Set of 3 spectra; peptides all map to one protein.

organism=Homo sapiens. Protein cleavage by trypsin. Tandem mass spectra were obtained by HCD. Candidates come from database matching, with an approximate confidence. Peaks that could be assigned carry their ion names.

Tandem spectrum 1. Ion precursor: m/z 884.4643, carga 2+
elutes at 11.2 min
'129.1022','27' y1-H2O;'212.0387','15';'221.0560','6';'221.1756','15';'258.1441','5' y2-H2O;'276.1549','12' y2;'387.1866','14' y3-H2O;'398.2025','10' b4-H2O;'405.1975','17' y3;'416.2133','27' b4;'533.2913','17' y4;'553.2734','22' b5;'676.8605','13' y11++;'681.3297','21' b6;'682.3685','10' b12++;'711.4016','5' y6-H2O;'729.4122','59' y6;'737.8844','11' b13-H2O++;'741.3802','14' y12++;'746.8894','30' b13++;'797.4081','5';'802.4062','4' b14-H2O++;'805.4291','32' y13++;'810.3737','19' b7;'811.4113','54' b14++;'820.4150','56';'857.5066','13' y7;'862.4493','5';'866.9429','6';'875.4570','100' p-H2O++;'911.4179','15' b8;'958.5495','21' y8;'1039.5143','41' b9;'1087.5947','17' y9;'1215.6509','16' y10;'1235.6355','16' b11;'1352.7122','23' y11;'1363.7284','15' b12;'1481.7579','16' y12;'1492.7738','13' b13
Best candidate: SAKEHQETKPVKEEK
How sure: 0.99

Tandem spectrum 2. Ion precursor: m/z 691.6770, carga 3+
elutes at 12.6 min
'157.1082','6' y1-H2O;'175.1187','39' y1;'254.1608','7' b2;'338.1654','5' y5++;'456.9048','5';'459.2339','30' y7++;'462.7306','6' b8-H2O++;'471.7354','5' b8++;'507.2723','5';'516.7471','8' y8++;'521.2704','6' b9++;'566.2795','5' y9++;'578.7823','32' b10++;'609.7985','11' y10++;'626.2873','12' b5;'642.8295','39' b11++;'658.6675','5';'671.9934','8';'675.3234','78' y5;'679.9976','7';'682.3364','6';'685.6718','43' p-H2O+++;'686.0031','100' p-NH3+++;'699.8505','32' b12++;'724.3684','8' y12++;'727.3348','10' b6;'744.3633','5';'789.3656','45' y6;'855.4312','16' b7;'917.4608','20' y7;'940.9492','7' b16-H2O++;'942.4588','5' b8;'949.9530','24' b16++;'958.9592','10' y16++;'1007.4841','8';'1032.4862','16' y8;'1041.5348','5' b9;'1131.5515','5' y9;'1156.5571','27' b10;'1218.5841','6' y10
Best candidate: RPNEETKSVDKNPC(cam)KDR
How sure: 0.99

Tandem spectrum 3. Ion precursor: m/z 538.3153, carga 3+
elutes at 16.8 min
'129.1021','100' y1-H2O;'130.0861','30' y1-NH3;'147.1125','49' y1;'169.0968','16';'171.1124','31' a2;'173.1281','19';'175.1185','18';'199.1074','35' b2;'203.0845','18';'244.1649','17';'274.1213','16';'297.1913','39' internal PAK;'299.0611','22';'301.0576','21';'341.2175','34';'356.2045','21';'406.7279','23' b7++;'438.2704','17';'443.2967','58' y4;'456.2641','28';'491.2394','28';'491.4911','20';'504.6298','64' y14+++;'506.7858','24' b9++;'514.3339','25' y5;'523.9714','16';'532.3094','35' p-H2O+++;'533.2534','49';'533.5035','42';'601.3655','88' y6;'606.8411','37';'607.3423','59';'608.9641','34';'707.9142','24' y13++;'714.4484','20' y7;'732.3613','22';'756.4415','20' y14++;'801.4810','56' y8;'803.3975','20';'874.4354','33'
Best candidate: TPEKDKISLSAPAKK
How sure: 0.99

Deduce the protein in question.
E3 ubiquitin-protein ligase RBBP6 (RBBP6, Q7Z6E9).